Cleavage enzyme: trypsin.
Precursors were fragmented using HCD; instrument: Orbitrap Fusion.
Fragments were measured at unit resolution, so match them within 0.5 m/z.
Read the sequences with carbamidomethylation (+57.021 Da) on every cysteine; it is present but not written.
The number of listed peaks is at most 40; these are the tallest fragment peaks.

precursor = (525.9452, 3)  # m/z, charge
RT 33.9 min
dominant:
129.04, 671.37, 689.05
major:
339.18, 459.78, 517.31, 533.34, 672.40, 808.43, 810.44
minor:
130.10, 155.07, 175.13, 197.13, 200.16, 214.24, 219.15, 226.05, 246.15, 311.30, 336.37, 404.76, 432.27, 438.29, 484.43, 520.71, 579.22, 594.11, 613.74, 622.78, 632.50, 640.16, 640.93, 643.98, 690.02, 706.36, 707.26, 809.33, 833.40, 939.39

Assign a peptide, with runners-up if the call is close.
AKPGALVMHPGPMNR
Reliability: 0.99
Other candidates: none found

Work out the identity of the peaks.
y13^2 = 689.05; y6 = 671.37; y4 = 517.31; y13^3 = 459.78; y6 iso1 = 672.40; y7 = 808.43; y1 = 175.13; b2 = 200.16; y12^2 = 640.16; y8 = 939.39; y7^2 = 404.76; y7 iso1 = 809.33; b12^2 = 579.22